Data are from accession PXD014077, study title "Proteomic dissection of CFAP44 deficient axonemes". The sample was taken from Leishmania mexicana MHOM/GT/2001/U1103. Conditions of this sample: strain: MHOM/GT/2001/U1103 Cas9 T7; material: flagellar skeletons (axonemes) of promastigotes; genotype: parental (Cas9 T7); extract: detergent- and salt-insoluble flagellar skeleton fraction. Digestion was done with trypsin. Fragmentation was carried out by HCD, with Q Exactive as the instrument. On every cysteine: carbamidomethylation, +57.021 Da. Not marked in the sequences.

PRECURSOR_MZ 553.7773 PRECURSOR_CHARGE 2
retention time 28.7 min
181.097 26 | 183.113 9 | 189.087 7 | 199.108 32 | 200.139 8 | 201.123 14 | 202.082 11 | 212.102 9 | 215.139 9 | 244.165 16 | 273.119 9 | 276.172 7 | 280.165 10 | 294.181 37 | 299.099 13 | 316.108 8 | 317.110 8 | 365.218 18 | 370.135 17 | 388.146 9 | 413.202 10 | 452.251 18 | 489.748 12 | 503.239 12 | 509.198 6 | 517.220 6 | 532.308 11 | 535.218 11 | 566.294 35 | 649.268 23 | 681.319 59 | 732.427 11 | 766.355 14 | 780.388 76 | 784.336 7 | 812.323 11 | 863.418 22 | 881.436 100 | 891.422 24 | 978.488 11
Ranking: {"GAPTVDNSAFK": 0.99}
PTMs: none | Elemental formula: C48H75N13O17 | Calculated monoisotopic mass: 1105.5404 Da | Protein: Enkurin domain-containing protein (LMXM_24_0100, E9AWK0) | Residues: 102-112
Explained peaks:
181.097	internal PT-18
183.113	internal TV-18
199.108	internal PT
201.123	internal TV
202.082	internal NS
273.119	internal NSA
276.172	y2-18
294.181	y2
299.099	internal DNS-18
317.110	internal DNS
365.218	y3
388.146	internal DNSA
413.202	internal PTVD
452.251	y4
489.748	y9^2
566.294	y5
681.319	y6
780.388	y7
863.418	y8-18
881.436	y8
978.488	y9